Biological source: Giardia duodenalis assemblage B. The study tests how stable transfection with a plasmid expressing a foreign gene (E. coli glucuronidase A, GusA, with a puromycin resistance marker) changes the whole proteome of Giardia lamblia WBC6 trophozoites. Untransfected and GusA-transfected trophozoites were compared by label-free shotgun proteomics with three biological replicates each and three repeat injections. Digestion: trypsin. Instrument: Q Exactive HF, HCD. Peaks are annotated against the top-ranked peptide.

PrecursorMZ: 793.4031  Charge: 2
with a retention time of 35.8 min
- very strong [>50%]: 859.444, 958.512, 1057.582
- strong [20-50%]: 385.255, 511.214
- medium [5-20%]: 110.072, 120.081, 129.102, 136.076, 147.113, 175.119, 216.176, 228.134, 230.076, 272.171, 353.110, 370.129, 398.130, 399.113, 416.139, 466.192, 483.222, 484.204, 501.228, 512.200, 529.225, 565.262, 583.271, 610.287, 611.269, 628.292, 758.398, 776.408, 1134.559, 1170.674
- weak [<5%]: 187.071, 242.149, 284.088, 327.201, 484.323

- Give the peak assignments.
  y1+ 175.12, b2+ 187.07, int. NL 228.13, int. DN 230.08, b3-H2O+ 284.09, int. NLV 327.20, y3+ 385.26, b4-H2O+ 398.13, b4-NH3+ 399.11, b4+ 416.14, y4+ 484.32, a5+ 501.23, b5-H2O+ 511.21, b5-NH3+ 512.20, b5+ 529.23, b6-H2O+ 610.29, b6-NH3+ 611.27, b6+ 628.29, y6+ 758.40, y7+ 859.44, y8+ 958.51, y9+ 1057.58, y10+ 1170.67

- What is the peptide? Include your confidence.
  EGDNLVVTC[Carbamidomethyl]NVPLR 99%

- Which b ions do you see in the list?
  b2, b4, b5 and b6.